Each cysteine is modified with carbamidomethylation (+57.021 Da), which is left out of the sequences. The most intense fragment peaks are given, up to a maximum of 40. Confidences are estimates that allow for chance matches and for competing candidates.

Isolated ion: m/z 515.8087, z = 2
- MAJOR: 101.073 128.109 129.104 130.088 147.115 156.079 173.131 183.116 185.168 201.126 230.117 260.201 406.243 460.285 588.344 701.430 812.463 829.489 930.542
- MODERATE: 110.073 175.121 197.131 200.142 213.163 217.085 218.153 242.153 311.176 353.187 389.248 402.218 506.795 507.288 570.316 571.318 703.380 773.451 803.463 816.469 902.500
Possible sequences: {"VTQLQAELK with an M+1 precursor": "strong", "QVTNKELAK": "very weak"}
More than one peptide fits the precursor and some of the fragments.
Molecular formula: C45H80N12O15
Explained intensity: 69%
Precursor neutral mass: 1029.603 Da (M+1 peak)
Order not fixed by the main ion series: none
Ions assigned (first sequence): y1 = 147.115; y2 = 260.201; y3 = 389.248; y4 = 460.285; y5 = 588.344; y6 = 701.430; y7 = 829.489; y8 = 930.542; b2 = 201.126; y1-H2O = 129.104; y1-NH3 = 130.088; y5-NH3 = 571.318; y7-NH3 = 812.463; y7-H2O²⁺ = 406.243; b2-H2O = 183.116; b3-H2O = 311.176; a2 = 173.131; parent-NH3²⁺ = 506.795; internal TQ = 230.117; internal QL = 242.153; imm. Q = 101.073

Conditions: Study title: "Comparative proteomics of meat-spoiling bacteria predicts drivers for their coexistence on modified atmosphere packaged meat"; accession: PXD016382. Sample conditions: material: bacterial cells; medium: meat simulation medium; time: exponential growth phase. Digestion was done with trypsin. Instrument used: Q Exactive HF-X. Fragmentation used: HCD.